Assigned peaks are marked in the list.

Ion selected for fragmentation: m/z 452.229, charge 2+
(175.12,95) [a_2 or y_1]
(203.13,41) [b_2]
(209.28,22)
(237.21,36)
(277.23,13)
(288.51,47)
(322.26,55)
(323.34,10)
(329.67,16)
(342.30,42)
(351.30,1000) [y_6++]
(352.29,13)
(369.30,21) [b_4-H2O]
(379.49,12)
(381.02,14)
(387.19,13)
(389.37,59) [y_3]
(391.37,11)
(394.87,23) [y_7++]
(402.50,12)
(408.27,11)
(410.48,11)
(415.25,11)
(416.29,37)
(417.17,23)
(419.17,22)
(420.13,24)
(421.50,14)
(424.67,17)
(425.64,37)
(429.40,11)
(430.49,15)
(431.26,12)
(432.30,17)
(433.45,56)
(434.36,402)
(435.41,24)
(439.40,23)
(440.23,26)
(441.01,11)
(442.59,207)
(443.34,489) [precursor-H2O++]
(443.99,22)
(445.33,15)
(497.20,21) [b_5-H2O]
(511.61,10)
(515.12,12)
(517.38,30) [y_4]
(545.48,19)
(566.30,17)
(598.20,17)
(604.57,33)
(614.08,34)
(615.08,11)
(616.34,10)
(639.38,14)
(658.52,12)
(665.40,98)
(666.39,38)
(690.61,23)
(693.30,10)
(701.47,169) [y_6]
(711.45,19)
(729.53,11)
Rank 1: DSPSQTLR (0.99)
Molecular formula: C36H62N12O15 | Monoisotopic mass: 902.4458 Da | Intensity explained: 53% | Backbone bonds with an ion: 4 of 7 | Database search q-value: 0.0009 | Precursor neutral mass: 902.443 Da | Stretches of unproven order: P3-S4, T6-R8

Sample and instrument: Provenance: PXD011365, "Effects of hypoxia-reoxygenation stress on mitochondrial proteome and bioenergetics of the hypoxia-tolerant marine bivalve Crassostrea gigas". Sample species: Magallana gigas. Recorded for this sample: material: gill mitochondria. The digestion used trypsin. Fragment ions were generated by CID. Fragment m/z values are accurate only to about 0.5.